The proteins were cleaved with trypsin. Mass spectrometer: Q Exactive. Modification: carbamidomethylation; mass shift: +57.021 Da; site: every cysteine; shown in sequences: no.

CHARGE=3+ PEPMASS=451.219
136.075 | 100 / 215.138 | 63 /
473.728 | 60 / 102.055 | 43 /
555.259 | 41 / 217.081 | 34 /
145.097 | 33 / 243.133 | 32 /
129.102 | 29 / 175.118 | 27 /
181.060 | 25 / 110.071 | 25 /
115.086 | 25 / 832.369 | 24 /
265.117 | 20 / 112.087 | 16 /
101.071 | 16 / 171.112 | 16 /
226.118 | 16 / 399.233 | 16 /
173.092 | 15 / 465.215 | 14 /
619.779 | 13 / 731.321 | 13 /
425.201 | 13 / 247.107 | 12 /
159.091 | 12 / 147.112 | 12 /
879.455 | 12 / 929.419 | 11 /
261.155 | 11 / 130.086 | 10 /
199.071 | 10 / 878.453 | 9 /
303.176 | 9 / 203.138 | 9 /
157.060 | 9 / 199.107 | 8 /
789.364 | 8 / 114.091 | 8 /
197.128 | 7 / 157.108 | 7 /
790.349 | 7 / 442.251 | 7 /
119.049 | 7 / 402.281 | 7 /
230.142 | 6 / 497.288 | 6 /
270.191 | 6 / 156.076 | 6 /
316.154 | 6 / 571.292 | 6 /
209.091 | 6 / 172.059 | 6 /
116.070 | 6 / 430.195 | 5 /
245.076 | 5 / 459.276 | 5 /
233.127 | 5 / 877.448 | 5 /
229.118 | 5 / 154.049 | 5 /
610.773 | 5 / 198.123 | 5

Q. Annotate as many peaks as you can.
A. 175.118 [y1 +R]; 303.176 [y2 +Q]; 459.276 [y3 +R]; 230.142 [y3^2]; 425.201 [y6^2 +TCE]; 473.728 [y7^2 +P]; 316.154 [y7^3]; 555.259 [y8^2 +Y]; 619.779 [y9^2 +E]; 243.133 [b2 +LE]; 157.108 [y1-18]; 442.251 [y3-17]; 571.292 [y4-17]; 731.321 [y5-17]; 832.369 [y6-17]; 929.419 [y7-17]; 465.215 [y7-17^2]; 610.773 [y9-18^2]; 215.138 [a2]; 171.112 [PT-28 internal]; 199.107 [PT internal]; 101.071 [imm Q]; 102.055 [imm E]; 112.087 [imm R-17]; 136.075 [imm Y]

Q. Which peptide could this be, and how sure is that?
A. LEYPTCERQR (very strong)